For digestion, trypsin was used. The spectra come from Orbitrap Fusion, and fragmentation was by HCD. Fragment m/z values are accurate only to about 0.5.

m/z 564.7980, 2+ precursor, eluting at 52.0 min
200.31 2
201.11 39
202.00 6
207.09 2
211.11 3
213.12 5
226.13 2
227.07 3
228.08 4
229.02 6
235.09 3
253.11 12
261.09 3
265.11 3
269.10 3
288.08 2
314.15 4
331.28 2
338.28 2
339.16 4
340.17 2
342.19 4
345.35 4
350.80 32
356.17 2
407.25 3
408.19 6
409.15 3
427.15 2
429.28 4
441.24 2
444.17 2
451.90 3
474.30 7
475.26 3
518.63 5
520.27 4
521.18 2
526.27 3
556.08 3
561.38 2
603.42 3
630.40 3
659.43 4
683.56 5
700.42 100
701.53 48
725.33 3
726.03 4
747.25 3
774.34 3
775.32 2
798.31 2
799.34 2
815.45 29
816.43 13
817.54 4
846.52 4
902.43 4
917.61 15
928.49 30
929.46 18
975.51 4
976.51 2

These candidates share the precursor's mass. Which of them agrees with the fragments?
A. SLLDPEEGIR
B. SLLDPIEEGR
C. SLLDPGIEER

SLLDPEEGIR (A).

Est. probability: 99%
Assigned peaks: 700.42 [y6], 701.53 [y6 isotope], 201.11 [b2], 350.80 [y6^2+], 928.49 [y8], 815.45 [y7], 929.46 [y8 isotope], 816.43 [y7 isotope], 474.30 [y4], 408.19 [y7^2+], 345.35 [y3], 314.15 [b3], 429.28 [b4], 603.42 [y5], 526.27 [b5], 475.26 [y4 isotope]